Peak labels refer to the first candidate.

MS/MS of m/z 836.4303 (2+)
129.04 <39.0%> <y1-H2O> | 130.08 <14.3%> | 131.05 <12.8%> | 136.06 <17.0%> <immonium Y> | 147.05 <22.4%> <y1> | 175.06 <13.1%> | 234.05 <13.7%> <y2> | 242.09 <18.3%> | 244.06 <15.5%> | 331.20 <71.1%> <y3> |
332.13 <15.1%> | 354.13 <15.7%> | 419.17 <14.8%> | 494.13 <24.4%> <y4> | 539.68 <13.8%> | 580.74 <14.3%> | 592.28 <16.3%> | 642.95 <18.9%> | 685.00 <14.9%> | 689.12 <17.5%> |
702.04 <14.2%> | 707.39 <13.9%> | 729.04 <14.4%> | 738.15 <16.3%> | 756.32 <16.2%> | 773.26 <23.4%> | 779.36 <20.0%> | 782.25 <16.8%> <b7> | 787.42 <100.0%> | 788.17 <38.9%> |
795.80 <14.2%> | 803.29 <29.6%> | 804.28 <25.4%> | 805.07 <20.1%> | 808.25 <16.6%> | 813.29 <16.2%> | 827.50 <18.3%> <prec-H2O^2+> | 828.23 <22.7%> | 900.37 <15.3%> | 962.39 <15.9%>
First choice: KEMHGQAPVVTYPSK
Estimated probability: 0.99
Modified residues: none
Chemical formula: C74H118N20O22S
Calculated monoisotopic mass: 1670.8450 Da
Mass error: +0.6 ppm
Explained intensity: 26%
Bonds covered: 5 of 14
Protein: Cleavage and polyadenylation specificity factor subunit 6 (Cpsf6, Q9VSH4)
Location: 159-173
Organism: Drosophila melanogaster
Observed mass: 1670.846 Da
Residues the ladder does not order: K1-A7, P8-T11

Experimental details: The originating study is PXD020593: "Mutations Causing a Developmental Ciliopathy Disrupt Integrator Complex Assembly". The study's record names Drosophila melanogaster and Homo sapiens. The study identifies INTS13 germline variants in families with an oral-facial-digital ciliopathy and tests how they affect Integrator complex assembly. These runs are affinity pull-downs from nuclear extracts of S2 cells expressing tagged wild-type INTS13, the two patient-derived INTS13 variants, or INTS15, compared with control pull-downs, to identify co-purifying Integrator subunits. Recorded for this sample: strain: S2. The protease here was trypsin. Measured on Orbitrap Fusion. Low-resolution MS/MS; allow 0.5 m/z on fragment masses.